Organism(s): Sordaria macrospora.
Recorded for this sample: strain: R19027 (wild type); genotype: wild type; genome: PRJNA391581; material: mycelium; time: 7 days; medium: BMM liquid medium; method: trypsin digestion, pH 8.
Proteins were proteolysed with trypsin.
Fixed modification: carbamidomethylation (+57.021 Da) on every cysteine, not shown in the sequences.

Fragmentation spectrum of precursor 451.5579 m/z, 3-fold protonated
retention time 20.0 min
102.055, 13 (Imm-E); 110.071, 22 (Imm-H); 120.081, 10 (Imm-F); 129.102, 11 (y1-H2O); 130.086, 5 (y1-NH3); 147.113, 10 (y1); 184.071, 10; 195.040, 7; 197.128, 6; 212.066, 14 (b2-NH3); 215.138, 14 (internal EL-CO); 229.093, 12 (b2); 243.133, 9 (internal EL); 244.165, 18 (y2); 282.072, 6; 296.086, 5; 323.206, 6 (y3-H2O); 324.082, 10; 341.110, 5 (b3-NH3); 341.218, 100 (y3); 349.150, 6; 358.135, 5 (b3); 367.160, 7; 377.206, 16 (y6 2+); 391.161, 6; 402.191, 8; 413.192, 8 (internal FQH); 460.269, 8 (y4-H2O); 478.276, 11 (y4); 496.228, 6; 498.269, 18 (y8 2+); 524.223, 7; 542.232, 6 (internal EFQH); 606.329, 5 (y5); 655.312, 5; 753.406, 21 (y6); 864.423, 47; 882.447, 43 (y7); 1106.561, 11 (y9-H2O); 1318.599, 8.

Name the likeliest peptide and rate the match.
NNELEFQHPPK
How sure: secure

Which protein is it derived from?
AMP-activated protein kinase glycogen-binding domain-containing protein (SMACR_07073, A0A8S8ZLW7), residues 90 to 100.

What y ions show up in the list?
y1, y2, y3, y4, y5, y6, y7 and y8.

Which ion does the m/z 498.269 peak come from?
m/z 498.269 is y8 2+: the last 8 residues (LEFQHPPK), charge 2+.

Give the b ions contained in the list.
b2 and b3.